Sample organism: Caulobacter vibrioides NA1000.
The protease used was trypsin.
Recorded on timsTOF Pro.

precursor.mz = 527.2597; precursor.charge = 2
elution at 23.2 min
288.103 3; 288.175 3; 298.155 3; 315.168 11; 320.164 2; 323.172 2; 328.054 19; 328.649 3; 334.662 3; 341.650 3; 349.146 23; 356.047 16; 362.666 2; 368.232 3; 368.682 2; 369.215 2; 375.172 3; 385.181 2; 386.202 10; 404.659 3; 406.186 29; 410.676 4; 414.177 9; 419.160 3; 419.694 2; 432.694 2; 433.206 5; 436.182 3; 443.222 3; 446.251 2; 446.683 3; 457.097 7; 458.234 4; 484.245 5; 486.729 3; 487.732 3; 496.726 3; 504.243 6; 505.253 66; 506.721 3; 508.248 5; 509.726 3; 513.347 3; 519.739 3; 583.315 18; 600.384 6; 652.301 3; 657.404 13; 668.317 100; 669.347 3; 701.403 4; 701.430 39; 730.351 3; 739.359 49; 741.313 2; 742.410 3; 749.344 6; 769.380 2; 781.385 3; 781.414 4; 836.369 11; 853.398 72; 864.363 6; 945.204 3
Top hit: SLNAYVAC(+57.02)R, probability 99%
Modified residues: carbamidomethylation on C8
Elemental formula: C44H72N14O14S
Intensity explained: 54%
Species: Caulobacter vibrioides
Observed mass: 1052.505 Da
Termini: one end was not made by the enzyme
What each peak is: 406.19 y3 | 505.25 y4 | 668.32 y5 | 334.66 y5++ | 739.36 y6 | 853.40 y7 | 315.17 b3 | 386.20 b4 | 836.37 y7-NH3